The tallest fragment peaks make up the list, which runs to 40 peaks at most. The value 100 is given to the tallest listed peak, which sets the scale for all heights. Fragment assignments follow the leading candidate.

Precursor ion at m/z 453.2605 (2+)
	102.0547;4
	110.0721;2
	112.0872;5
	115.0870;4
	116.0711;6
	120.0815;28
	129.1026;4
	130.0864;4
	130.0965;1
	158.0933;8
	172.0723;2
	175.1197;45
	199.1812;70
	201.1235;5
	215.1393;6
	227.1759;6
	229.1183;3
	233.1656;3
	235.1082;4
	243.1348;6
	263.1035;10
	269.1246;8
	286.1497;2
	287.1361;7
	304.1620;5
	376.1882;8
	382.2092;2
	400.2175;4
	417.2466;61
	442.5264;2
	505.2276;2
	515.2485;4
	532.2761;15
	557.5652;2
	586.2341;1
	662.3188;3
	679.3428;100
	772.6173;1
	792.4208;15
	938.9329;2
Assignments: y5 679.3428, a2 199.1812, y3 417.2466, y1 175.1197, immonium F 120.0815, y4 532.2761, y6 792.4208, int. FD 263.1035, int. IFD 376.1882, y1-NH3 158.0933, y2-NH3 287.1361, int. LE-CO 215.1393, b2 227.1759, int. LE 243.1348, immonium R-NH3 112.0872, int. DL-CO 201.1235, y2 304.1620, y3-NH3 400.2175, int. FD-CO 235.1082, immonium E 102.0547, y4-NH3 515.2485, y5-NH3 662.3188, int. DL 229.1183, int. FDLE 505.2276, y2-H2O 286.1497
Potential peptides:
* LIFDLER (0.99)
Mods: none; Molecular formula: C42H68N10O12; Precursor error: +5.1 ppm; Intensity explained: 91%; Backbone bonds with an ion: 6 of 6; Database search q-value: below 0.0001; Precursor neutral mass: 904.506 Da; Order not shown by the fragments: none

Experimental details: Conditions of this sample: material: cell pellet. The digesting enzyme was trypsin. Instrument used: Q Exactive.